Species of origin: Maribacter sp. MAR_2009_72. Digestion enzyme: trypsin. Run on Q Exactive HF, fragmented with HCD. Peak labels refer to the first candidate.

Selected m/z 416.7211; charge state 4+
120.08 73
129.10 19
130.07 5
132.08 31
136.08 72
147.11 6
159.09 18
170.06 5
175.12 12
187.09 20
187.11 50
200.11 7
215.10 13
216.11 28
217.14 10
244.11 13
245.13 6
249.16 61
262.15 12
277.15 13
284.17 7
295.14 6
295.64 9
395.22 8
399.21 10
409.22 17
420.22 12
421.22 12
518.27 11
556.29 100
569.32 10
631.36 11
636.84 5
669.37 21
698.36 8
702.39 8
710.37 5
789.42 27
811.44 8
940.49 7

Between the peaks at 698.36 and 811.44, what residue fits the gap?
Measured gap 113.08 versus residue mass 113.08: a match to leucine or isoleucine (L/I).

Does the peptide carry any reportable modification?
No modification to report.

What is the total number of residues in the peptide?
It has 14 residues.

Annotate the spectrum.
- y1+, 175.12
- y2+, 262.15
- y3+, 399.21
- y3++, 200.11
- y5+, 569.32
- y6+, 698.36
- y7+, 811.44
- y8+, 940.49
- y11++, 636.84
- y12++, 710.37
- b2+, 245.13
- a2+, 217.14
- imm. F, 120.08

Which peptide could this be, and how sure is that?
#1 FPFGFKELEGIHSR, 99%
Looks chimeric with: GWDVSALSFHK/3 at m/z 416.21, with y1+ 147.11, b2+ 244.11, y2+ 284.17, y4+ 518.27, y5+ 631.36, y6+ 702.39, y7+ 789.42